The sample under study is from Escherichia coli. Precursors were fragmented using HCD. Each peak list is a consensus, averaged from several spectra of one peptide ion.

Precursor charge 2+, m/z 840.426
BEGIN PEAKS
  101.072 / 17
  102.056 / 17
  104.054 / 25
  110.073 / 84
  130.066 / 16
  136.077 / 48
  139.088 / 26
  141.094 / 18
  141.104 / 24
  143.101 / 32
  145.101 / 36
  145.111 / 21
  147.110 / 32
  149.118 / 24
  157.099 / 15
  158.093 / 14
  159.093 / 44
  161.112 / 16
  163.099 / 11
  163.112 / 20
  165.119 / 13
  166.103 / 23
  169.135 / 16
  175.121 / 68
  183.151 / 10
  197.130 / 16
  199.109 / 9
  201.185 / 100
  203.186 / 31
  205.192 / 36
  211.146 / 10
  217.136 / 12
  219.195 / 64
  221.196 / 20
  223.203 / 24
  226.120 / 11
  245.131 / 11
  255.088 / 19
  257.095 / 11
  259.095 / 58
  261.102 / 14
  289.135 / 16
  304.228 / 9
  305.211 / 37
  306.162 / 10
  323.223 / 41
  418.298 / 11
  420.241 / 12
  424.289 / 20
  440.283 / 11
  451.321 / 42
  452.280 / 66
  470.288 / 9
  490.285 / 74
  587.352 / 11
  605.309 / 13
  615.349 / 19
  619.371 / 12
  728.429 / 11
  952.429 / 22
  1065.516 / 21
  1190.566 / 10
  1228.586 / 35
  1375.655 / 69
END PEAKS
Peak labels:
y1	175.121
y2	306.162
y4	490.285
y5	605.309
y8	952.429
y9	1065.516
y10	1228.586
b1	452.280
b2	615.349
b3	728.429
b7	1190.566
y1-NH3	158.093
y2-NH3	289.135
a1	424.289
a2	587.352
immonium E	102.056
immonium M	104.054
immonium Y	136.077
whole tag	305.211
Match: (+304.21)-FYLSMEDALMR
How sure: confident
Competing matches: none
Theoretical neutral mass: 1678.8366 Da | Protein: Protein translocase subunit SecA (secA, P10408) | Organism: Escherichia coli